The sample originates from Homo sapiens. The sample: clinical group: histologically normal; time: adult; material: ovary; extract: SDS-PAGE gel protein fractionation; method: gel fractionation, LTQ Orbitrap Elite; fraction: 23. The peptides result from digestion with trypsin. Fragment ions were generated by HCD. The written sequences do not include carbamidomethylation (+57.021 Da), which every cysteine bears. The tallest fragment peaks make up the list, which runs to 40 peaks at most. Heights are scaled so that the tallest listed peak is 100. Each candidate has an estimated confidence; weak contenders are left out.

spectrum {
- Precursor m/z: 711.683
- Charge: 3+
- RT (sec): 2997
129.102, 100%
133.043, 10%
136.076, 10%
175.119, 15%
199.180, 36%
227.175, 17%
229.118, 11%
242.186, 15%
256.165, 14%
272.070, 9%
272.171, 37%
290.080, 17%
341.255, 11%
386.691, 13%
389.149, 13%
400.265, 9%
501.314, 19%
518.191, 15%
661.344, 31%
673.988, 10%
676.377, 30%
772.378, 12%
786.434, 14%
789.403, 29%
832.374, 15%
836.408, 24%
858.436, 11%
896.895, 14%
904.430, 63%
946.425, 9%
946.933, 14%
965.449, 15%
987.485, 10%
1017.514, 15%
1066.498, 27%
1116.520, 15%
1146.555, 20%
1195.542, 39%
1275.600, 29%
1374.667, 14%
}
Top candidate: IKVECEVEEIDQCTKPR
ID confidence: confident, 99%
Could also be: none in contention
Modified residues: only the fixed ones
Molecular formula: C88H149N25O32S2
Explained intensity: 61%
Source protein: WAP four-disulfide core domain protein 6 (WFDC6, Q9BQY6)
Position in protein: 36-52
Organism: Homo sapiens
Measured neutral mass: 2132.027 Da
Order not fixed by the main ion series: C5-E6
Annotation: [(175.12, "y1"), (272.17, "y2"), (400.27, "y3"), (501.31, "y4"), (661.34, "y5"), (789.40, "y6"), (904.43, "y7"), (1017.51, "y8"), (1146.56, "y9"), (1275.60, "y10"), (1374.67, "y11"), (832.37, "y13^2+"), (896.90, "y14^2+"), (946.43, "y15^2+"), (673.99, "y16^3+"), (242.19, "b2"), (341.26, "b3"), (858.44, "b7"), (987.49, "b8"), (1116.52, "b9"), (772.38, "y6-17"), (386.69, "y6-17^2+"), (229.12, "int(VE)"), (272.07, "int(EC-18)"), (290.08, "int(EC)"), (389.15, "int(VEC)"), (518.19, "int(VECE)"), (133.04, "imm C(cam)"), (946.93, "y15^2+ M+1")]